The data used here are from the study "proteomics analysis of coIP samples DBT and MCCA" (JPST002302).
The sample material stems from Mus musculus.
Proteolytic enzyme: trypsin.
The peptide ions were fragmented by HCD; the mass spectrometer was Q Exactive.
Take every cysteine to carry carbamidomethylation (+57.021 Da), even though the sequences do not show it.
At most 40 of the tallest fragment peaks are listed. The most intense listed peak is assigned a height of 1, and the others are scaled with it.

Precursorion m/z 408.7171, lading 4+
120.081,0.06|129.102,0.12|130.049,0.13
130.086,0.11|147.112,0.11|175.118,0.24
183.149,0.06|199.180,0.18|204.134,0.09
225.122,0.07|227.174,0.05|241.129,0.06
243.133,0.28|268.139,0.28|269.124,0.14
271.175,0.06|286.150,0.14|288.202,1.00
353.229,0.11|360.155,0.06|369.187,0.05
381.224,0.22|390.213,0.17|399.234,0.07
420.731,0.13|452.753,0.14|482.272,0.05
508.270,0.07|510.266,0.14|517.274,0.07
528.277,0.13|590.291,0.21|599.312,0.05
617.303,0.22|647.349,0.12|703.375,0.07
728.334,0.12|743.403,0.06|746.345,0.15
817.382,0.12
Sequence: ERLEAQ[Deamidated]TRPFDIR
Assignment confidence: high, 98%
PTMs: deamidation on Q6 | Monoisotopic mass: 1630.8427 Da | Precursor error: -2.1 ppm | Share of listed intensity explained: 58% | Backbone bonds with an ion: 8 of 12 | Taxon: Mus musculus | Measured neutral mass: 1630.839 Da | Order not fixed by the main ion series: E1-R2, T7-R8, P9-D11
Peak labels: {"288.202": "y2", "268.139": "b2-H2O", "243.133": "internal LE", "175.118": "y1", "381.224": "b3-H2O", "269.124": "b2-NH3", "452.753": "y7++", "510.266": "b4-H2O", "286.150": "b2", "528.277": "b4", "647.349": "y5", "508.270": "y8-H2O++", "225.122": "internal LE-H2O", "517.274": "y8++", "399.234": "b3", "271.175": "y2-NH3", "360.155": "internal PFD", "120.081": "F immonium", "599.312": "b5"}